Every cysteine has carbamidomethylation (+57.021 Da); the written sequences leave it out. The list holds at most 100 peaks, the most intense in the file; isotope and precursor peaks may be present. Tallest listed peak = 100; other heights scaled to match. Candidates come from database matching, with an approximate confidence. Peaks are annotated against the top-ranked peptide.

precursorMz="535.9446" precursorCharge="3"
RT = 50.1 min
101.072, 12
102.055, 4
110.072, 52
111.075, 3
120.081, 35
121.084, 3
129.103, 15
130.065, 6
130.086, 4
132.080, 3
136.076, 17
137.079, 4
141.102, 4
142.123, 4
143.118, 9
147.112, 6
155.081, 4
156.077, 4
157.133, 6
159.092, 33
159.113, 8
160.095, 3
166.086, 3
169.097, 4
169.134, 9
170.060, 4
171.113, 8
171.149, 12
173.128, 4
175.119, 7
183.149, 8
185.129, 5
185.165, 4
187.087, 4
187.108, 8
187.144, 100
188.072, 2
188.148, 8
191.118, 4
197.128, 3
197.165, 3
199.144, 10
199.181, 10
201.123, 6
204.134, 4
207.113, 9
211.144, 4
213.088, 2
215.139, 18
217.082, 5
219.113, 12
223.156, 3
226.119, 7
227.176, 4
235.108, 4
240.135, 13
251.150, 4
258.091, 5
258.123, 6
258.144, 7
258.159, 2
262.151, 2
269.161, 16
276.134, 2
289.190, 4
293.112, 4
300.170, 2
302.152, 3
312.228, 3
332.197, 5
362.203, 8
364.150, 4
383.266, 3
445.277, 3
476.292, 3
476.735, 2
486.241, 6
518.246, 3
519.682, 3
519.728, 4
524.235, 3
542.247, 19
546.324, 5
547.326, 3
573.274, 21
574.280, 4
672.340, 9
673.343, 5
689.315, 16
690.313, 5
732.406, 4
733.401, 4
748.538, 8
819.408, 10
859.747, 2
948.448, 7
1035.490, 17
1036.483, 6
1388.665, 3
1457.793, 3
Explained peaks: 102.055: E immonium; 110.072: H immonium; 111.075: H immonium iso1; 120.081: F immonium; 121.084: F immonium iso1; 175.119: y1; 187.144: a2; 188.148: a2 iso1; 197.128: b2-H2O; 215.139: b2; 235.108: y4-NH3^2; 240.135: internal-LGS-H2O; 258.144: internal-LGS; 262.151: y2; 364.150: internal-SEF; 486.241: y4; 518.246: y9^2; 573.274: y5; 574.280: y5 iso1; 672.340: y6; 673.343: y6 iso1; 819.408: y7; 948.448: y8; 1035.490: y9
Sequence: TILGSVSEFVSSHSR (confidence 0.99)
Modifications: none
Calculated mass: 1604.8158 Da
Error: -2.4 ppm
Intensity explained: 42%
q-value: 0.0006
From protein: UspA domain-containing protein (BOX15_Mlig004291g4, A0A267G5X1)
Neutral mass: 1604.812 Da

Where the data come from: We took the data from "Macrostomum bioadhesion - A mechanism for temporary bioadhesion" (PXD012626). Sampled organism(s): Macrostomum lignano. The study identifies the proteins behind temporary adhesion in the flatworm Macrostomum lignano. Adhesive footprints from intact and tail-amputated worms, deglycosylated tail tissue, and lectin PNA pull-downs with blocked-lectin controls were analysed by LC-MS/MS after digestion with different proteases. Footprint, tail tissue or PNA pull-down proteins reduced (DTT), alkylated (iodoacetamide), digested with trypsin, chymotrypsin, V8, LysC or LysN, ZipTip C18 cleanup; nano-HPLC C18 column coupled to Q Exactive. Sample details: strain: DV1. Proteins were cut into peptides with trypsin. These are HCD spectra acquired on Q Exactive.